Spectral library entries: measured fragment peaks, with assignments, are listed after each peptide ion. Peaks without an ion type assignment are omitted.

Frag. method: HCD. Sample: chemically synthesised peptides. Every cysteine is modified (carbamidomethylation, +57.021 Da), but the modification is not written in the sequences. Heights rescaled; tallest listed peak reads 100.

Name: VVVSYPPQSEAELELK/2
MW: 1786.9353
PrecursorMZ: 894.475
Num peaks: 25
171.148 2 a2
199.144 8 b2
260.196 2 y2
298.213 6 b3
332.161 3 internal VSY-H2O
350.169 1 internal VSY
367.233 7 b4-H2O
385.245 6 b4
389.239 1 y3
449.239 7 internal VVSY
520.314 6 a5
530.297 28 b5-H2O
548.307 13 b5
620.824 53 y11²⁺
645.361 1 b6
702.354 8 y12²⁺
745.870 4 y13²⁺
795.405 12 y14²⁺
885.472 3 p-H2O²⁺
918.470 1 y8
1143.582 7 y10
1240.641 100 y11
1403.710 5 y12
1490.745 9 y13
1589.786 3 y14
Estimated probability: 99%